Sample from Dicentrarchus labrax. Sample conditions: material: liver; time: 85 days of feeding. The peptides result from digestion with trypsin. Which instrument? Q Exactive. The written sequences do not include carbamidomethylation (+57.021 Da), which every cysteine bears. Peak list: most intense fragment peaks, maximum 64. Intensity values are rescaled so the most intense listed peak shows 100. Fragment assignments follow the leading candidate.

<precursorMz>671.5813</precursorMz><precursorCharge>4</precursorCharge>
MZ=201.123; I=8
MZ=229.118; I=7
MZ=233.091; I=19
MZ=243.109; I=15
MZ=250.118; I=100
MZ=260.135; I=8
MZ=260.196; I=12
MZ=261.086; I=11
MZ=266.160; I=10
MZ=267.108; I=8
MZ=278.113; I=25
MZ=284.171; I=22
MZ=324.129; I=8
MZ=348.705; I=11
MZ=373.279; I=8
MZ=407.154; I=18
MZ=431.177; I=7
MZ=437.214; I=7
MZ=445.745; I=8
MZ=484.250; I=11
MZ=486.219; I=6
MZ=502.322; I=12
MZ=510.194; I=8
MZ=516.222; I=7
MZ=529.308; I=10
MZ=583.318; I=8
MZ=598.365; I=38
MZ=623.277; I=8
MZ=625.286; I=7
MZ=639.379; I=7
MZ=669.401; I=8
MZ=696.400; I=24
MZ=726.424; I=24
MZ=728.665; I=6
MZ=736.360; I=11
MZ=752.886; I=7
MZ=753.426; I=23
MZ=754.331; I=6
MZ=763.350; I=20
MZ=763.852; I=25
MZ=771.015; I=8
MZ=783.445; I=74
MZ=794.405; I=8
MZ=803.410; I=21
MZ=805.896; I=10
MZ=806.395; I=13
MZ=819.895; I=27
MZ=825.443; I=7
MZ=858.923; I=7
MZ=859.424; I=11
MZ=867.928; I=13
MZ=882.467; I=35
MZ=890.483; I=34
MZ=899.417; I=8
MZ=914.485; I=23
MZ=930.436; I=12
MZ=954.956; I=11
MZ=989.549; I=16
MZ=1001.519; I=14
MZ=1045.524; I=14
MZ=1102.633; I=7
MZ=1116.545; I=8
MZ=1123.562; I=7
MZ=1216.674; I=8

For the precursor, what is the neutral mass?
2682.296 Da, found by subtracting 1.00728 from the m/z and multiplying the difference by 4.

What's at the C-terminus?
K (lysine).

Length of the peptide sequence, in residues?
The peptide is 24 residues long.

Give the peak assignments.
260.196 is y2; 373.279 is y3; 502.322 is y4; 639.379 is y5; 696.400 is y6; 348.705 is y6^2+; 825.443 is y7; 882.467 is y8; 1045.524 is y9; 243.109 is b3; 516.222 is b5; 754.331 is b7; 763.350 is b14^2+; 819.895 is b15^2+; 771.015 is b21^3+; 324.129 is int(EGH); 407.154 is int(YGEG); 437.214 is int(GHEL); 763.852 is b14^2+ isotope

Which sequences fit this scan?
GGQCLHTCSLRPTGIYGEGHELIK 99%

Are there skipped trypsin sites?
The peptide contains none.

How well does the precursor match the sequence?
The theoretical m/z is 671.5824, which gives an error of -1.7 ppm.

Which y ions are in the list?
y2, y3, y4, y5, y6, y7, y8 and y9.

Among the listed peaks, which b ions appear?
b3, b5, b7, b14, b15 and b21.